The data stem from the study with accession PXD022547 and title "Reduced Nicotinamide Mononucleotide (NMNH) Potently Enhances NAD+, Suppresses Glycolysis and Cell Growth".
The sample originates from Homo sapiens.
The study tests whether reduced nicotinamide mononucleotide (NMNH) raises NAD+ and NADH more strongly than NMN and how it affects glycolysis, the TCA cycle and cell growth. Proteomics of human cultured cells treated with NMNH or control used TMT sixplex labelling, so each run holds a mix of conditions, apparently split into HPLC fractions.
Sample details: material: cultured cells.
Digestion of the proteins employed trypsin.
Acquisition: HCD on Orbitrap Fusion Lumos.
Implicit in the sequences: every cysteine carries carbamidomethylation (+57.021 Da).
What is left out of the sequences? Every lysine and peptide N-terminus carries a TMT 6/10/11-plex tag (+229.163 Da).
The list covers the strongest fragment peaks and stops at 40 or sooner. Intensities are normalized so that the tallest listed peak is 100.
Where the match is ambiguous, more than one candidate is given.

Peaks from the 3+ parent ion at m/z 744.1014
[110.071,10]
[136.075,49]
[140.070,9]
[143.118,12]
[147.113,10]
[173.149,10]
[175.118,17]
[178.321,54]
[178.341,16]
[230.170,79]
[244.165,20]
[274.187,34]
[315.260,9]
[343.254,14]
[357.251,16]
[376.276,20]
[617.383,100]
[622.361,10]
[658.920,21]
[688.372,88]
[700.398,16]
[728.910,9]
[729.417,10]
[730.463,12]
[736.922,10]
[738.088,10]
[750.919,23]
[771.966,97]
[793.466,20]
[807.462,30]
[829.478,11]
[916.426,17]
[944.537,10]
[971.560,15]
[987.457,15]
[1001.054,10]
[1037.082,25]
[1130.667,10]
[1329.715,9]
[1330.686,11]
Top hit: LTEDPEKQTLPGSK
How sure: very strong, 99%
Runners-up: none close
Calculated mass: 2229.2825 Da | Mass error: -0.1 ppm | Intensity explained: 54% | Cleavages seen: 8 of 13 | Protein match: Nicotinate phosphoribosyltransferase (NAPRT, Q6XQN6) | Organism: Homo sapiens | Stretches of unproven order: T2-E3, P5-E6, K7-Q8, P11-S13
Marked peaks: intact tag (230.170), a1 (315.260), b1 (343.254), y1 (376.276), y4 (617.383), y8++ (658.920), b4 (688.372), b8++ (700.398), y5 (730.463), b9++ (750.919), y10++ (771.966), b10++ (807.462), y11++ (829.478)